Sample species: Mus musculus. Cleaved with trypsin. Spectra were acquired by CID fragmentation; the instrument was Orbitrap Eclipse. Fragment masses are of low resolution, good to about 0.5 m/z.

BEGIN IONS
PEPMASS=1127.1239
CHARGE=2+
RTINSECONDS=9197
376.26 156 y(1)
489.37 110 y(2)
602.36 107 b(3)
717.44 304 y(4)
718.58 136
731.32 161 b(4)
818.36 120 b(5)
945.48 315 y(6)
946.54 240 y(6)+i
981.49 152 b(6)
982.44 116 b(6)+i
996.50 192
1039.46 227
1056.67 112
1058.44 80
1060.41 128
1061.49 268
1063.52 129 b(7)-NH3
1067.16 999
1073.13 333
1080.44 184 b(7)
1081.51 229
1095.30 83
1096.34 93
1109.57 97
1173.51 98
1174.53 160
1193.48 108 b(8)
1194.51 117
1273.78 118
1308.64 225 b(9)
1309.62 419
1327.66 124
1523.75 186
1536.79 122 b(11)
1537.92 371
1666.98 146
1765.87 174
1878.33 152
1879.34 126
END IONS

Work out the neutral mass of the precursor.
M = (m/z − 1.00728) × 2 = 2252.233 Da.

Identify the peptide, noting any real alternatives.
- [+229.1629]-PFQESYVLDLDEVIK[+229.1629]	confident

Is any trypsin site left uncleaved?
Zero missed sites.

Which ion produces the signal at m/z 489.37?
The ion y(2) accounts for m/z 489.37: the last 2 residues (IK), charge 1+.

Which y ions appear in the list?
y1, y2, y4 and y6.